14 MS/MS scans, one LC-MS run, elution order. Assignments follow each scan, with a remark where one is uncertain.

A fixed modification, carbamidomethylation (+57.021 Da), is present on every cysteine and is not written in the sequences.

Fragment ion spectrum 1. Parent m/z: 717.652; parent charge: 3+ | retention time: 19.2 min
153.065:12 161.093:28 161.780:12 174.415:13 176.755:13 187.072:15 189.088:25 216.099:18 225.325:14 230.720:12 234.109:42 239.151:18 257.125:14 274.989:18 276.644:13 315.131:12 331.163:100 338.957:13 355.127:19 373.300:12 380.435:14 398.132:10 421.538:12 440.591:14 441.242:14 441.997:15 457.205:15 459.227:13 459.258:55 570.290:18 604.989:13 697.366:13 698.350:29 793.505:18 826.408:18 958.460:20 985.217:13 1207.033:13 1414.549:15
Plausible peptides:
* STSGSGSVNTGEEDQQQKPSQ	90%
PTMs: none
Protein match: ubiquitinyl hydrolase 1 (ATXN3, A0A671W4T9)
Position in protein: 328-348
Ion assignments: {"234.109": "y(2)+", "331.163": "y(3)+", "459.258": "y(4)+", "958.460": "y(8)+", "189.088": "b(2)+", "216.099": "y(2)-H2O+", "570.290": "y(5)-NH3+", "697.366": "y(6)-H2O+", "698.350": "y(6)-NH3+", "826.408": "y(7)-NH3+", "315.131": "b(4)-H2O+", "161.093": "a(2)+", "187.072": "int. GE", "257.125": "int. QQ"}

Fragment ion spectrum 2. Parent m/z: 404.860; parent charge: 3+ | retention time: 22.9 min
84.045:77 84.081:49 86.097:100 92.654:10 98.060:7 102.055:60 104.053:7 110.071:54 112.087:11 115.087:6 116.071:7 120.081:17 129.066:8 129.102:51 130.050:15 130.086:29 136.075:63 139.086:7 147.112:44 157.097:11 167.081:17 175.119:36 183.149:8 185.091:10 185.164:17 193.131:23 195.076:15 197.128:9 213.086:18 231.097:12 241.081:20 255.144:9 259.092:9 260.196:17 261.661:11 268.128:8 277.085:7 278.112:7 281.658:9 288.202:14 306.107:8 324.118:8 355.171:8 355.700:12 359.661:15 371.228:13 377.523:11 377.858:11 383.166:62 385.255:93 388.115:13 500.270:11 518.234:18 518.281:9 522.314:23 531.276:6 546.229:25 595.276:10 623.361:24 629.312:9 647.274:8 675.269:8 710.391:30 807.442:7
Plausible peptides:
* EEM(+15.99)PSTHPIR	99%
PTMs: oxidation on M3
Protein match: 14-3-3 domain-containing protein (ywhaz, A0A671TNW1)
Position in protein: 159-168
Ion assignments: {"175.119": "y(1)+", "288.202": "y(2)+", "385.255": "y(3)+", "193.131": "y(3)++", "522.314": "y(4)+", "261.661": "y(4)++", "623.361": "y(5)+", "710.391": "y(6)+", "355.700": "y(6)++", "807.442": "y(7)+", "259.092": "b(2)+", "241.081": "b(2)-H2O+", "388.115": "b(3)-H2O+", "102.055": "a(1)+", "231.097": "a(2)+", "157.097": "int. PS-CO", "167.081": "int. PS-H2O", "185.091": "int. PS", "277.085": "int. EM(+15.99)", "84.045": "imm(E-H2O)", "86.097": "imm(L/I)", "104.053": "imm(M)", "110.071": "imm(H)", "112.087": "imm(R-NH3)"}

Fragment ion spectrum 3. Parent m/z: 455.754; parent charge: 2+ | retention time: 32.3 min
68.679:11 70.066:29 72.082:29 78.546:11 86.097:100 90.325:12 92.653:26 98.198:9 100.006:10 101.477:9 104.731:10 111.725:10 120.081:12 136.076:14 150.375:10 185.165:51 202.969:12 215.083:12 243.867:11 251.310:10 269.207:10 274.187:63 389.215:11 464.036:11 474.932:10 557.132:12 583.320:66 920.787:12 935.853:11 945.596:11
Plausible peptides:
* IVDPPDVR	90%
PTMs: none
Protein match: Envoplakin a (evpla, A0A671YGU6)
Position in protein: 245-252
Ion assignments: {"274.187": "y(2)+", "389.215": "y(3)+", "583.320": "y(5)+", "185.165": "a(2)+", "70.066": "imm(P)", "72.082": "imm(V)", "86.097": "imm(L/I)"}

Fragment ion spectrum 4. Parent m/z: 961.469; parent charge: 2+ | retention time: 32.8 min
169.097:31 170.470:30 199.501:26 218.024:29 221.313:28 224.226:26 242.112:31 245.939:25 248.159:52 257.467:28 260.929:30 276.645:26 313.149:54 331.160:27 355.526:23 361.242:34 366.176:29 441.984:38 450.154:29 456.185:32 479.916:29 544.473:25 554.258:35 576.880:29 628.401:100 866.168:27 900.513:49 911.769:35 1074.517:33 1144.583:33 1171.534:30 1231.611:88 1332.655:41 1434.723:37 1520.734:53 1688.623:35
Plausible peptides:
* AASTASTTSEDSGQGPILTK	90%
PTMs: none
Protein match: Interleukin enhancer binding factor 3a (LOC115585485, A0A671XQJ5)
Position in protein: 557-576
Ion assignments: {"248.159": "y(2)+", "361.242": "y(3)+", "628.401": "y(6)+", "900.513": "y(9)+", "1144.583": "y(11)+", "1231.611": "y(12)+", "1332.655": "y(13)+", "1520.734": "y(15)+", "331.160": "b(4)+", "313.149": "b(4)-H2O+"}

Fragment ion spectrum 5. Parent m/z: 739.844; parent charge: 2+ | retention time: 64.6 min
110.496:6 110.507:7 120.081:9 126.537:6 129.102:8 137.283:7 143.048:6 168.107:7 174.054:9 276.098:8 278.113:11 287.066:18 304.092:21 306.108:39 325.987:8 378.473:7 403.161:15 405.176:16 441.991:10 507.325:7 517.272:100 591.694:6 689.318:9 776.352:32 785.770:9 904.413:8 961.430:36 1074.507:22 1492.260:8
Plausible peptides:
* MSSVASSVEDPDVR	60%
Ion assignments: {"1074.507": "y(10)+", "306.108": "b(3)+", "405.176": "b(4)+", "278.113": "a(3)+"}

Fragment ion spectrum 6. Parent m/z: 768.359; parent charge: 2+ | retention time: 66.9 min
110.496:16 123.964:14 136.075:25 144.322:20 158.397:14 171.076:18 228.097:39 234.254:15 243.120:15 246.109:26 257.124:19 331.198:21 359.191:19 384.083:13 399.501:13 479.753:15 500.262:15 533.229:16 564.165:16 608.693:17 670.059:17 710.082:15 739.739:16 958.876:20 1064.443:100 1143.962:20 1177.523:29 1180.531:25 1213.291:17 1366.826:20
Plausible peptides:
* STGILPSDCSQGWK	60%
Ion assignments: {"1064.443": "y(9)+", "1177.523": "y(10)+", "246.109": "b(3)+", "359.191": "b(4)+", "500.262": "y(4)-H2O+", "171.076": "b(2)-H2O+", "228.097": "b(3)-H2O+", "331.198": "a(4)+"}

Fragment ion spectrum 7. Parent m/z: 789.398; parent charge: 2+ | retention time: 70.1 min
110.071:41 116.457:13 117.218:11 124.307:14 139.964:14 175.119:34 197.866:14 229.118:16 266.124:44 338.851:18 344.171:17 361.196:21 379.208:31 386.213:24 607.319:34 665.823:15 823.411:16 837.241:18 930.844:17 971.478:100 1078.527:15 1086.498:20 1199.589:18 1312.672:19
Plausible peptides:
* HQLIDPVENLEDR	90%
PTMs: none
Ion assignments: {"175.119": "y(1)+", "971.478": "y(8)+", "1086.498": "y(9)+", "1199.589": "y(10)+", "1312.672": "y(11)+", "266.124": "b(2)+", "379.208": "b(3)+", "607.319": "b(5)+", "361.196": "b(3)-H2O+", "229.118": "int. ID", "110.071": "imm(H)"}

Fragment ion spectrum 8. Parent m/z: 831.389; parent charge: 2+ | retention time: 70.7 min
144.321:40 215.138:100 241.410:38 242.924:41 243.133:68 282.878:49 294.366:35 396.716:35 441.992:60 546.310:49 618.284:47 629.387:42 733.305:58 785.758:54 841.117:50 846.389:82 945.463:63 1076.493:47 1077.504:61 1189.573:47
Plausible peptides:
* IEEDVMVLDDQNNK	90%
PTMs: none
Protein match: Myosin-9 (MYH9, A0A671YF00)
Position in protein: 988-1001
Ion assignments: {"618.284": "y(5)+", "733.305": "y(6)+", "846.389": "y(7)+", "945.463": "y(8)+", "1076.493": "y(9)+", "243.133": "b(2)+", "215.138": "a(2)+", "1077.504": "y(9)+ isotope"}

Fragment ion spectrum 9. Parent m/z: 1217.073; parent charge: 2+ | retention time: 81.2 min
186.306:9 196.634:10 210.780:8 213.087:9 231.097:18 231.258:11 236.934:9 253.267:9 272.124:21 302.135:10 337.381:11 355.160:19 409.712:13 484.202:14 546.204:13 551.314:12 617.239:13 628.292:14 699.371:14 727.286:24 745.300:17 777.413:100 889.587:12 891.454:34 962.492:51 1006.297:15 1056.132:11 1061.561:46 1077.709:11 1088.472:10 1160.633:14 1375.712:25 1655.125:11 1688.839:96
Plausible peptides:
* AAETEDQPTDSQVVANPEQYIK	90%
PTMs: none
Protein match: Eukaryotic translation initiation factor 4E family member 1c (eif4e1c, A0A671YPX2)
Position in protein: 8-29
Ion assignments: {"551.314": "y(4)+", "777.413": "y(6)+", "891.454": "y(7)+", "962.492": "y(8)+", "1061.561": "y(9)+", "1160.633": "y(10)+", "1375.712": "y(12)+", "1688.839": "y(15)+", "272.124": "b(3)+", "617.239": "b(6)+", "745.300": "b(7)+", "355.160": "b(4)-H2O+", "484.202": "b(5)-H2O+", "727.286": "b(7)-H2O+", "213.087": "int. ET-H2O", "231.097": "int. ET", "302.135": "int. AET", "628.292": "int. PTDSQV"}

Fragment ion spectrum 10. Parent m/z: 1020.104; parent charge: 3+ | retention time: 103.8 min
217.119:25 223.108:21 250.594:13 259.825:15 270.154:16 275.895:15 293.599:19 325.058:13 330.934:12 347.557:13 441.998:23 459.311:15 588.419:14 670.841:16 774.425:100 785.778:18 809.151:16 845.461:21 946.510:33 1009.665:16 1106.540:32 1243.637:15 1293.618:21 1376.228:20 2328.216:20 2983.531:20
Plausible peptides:
* SATTCNECIQSGPECAWCTAPQFNIR	60%
Ion assignments: {"774.425": "y(6)+", "845.461": "y(7)+", "946.510": "y(8)+", "1106.540": "y(9)+"}

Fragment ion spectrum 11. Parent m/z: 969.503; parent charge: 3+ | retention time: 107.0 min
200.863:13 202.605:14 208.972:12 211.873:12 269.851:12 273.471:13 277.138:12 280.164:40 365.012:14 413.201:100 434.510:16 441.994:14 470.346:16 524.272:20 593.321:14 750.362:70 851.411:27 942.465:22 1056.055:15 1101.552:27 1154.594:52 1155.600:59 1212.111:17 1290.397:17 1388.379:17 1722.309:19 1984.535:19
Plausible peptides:
* SVPTVDPTLLNAQQQGGVHLTPEEFTK	90%
PTMs: none
Protein match: Vacuolar protein sorting-associated protein VTA1 homolog (VTA1, A0A671TWW8)
Position in protein: 260-286
Ion assignments: {"524.272": "y(4)+", "750.362": "y(6)+", "851.411": "y(7)+", "1101.552": "y(9)+", "942.465": "y(17)++", "1154.594": "y(21)++", "1212.111": "y(22)++", "413.201": "int. PTVD"}

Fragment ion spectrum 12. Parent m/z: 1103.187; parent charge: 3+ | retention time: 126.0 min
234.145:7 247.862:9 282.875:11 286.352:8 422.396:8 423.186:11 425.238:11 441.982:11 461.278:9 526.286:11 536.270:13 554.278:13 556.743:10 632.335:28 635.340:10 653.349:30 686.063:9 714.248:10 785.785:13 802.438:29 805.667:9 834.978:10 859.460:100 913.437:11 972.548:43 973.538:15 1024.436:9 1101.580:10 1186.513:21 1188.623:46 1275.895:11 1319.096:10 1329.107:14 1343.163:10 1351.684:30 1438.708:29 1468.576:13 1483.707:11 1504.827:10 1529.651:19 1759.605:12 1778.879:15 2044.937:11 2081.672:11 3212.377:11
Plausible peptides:
* EVDPLVYNMSHEDPGSVSYSEIGGLSEQIR	90%
PTMs: none
Protein match: 26S proteasome regulatory subunit 10B (PSMC6, A0A671TXD8)
Position in protein: 125-154
Ion assignments: {"632.335": "y(5)+", "802.438": "y(7)+", "859.460": "y(8)+", "972.548": "y(9)+", "1101.580": "y(10)+", "1188.623": "y(11)+", "1351.684": "y(12)+", "1438.708": "y(13)+", "1778.879": "y(17)+", "554.278": "b(5)+", "653.349": "b(6)+", "1529.651": "b(13)+", "1319.096": "y(24)-H2O++", "423.186": "b(4)-H2O+", "536.270": "b(5)-H2O+", "635.340": "b(6)-H2O+", "913.437": "b(8)-NH3+", "526.286": "a(5)+", "425.238": "int. VDPL"}

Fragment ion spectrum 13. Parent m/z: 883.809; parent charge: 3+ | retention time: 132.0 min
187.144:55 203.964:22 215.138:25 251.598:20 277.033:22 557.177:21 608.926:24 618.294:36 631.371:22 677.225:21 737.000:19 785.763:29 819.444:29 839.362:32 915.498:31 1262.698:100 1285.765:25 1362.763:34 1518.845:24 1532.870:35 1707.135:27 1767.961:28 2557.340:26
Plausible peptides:
* TLSSLGINCTAGLVPHIALLGSGGGQR	60%
Ion assignments: {"618.294": "y(7)+", "915.498": "y(10)+", "1262.698": "y(13)+", "215.138": "b(2)+", "187.144": "a(2)+"}

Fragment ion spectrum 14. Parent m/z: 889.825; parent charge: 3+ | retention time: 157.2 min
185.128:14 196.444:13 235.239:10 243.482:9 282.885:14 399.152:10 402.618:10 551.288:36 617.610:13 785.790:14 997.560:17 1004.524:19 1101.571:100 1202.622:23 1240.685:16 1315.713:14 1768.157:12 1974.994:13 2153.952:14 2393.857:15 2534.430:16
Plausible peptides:
* ALAGDLETLLLELLTPPLQYEAQR	90%
PTMs: none
Protein match: Annexin (anxa14, A0A671VSA4)
Position in protein: 80-103
Ion assignments: {"1004.524": "y(8)+", "1101.571": "y(9)+", "551.288": "y(9)++", "1202.622": "y(10)+", "1315.713": "y(11)+", "185.128": "b(2)+", "997.560": "b(10)+"}

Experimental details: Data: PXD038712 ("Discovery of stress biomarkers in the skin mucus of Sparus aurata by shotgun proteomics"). The sample originates from Sparus aurata. The proteins underwent trypsin digestion. The data come from Q Exactive.